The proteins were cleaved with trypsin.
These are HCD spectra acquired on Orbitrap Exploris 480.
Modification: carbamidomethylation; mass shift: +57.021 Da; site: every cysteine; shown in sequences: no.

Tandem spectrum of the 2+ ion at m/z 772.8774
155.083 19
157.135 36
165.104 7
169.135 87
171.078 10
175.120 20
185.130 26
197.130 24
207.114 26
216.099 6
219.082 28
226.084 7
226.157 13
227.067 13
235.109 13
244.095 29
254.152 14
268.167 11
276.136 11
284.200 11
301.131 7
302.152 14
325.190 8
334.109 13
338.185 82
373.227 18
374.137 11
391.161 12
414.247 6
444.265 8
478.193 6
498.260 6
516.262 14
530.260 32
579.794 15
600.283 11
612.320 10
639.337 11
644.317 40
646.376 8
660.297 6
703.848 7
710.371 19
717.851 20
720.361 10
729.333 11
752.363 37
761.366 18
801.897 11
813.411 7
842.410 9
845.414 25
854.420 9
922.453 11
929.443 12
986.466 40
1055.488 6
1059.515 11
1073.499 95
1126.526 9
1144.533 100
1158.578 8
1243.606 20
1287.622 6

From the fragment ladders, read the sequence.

Precursor neutral mass is 1543.740 Da (m/z 772.8774, charge state 2+).

y ladder, starting at 19.018 for water plus a proton, read from the C-terminus:
y1 175.120: +156.102 = R
y2 338.185: +163.065 = Y
y4 600.283: +262.098 = a gap (could be D + F, or M + M, in either order)
y5 729.333: +129.050 = E
y6 842.410: +113.077 = L/I
y7 929.443: +87.033 = S
y8 986.466: +57.023 = G
y9 1073.499: +87.033 = S
y10 1144.533: +71.034 = A
y11 1243.606: +99.073 = V
Spacing between the final y ion and MH+: 301.14 = a gap of unknown composition

Reading, N- to C-terminus: [301.14]VASGSLE[262.098]YR (unresolved stretches are given as masses). L = Leu or Ile.

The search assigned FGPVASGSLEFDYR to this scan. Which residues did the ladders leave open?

301.14 Da is FGP, whose residues add up to 301.143.
262.098 Da is FD, whose residues add up to 262.095.
The peptide's calculated mass is 1543.731 Da.

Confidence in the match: confident, 99%
Assigned peaks: 175.120 = y1, 216.099 = internal-ASG, 254.152 = internal-GPV, 268.167 = internal-PVA, 302.152 = b3, 325.190 = internal-GPVA, 338.185 = y2, 600.283 = y4, 729.333 = y5, 842.410 = y6, 929.443 = y7, 986.466 = y8, 1055.488 = y9-H2O, 1073.499 = y9, 1126.526 = y10-H2O, 1144.533 = y10, 1243.606 = y11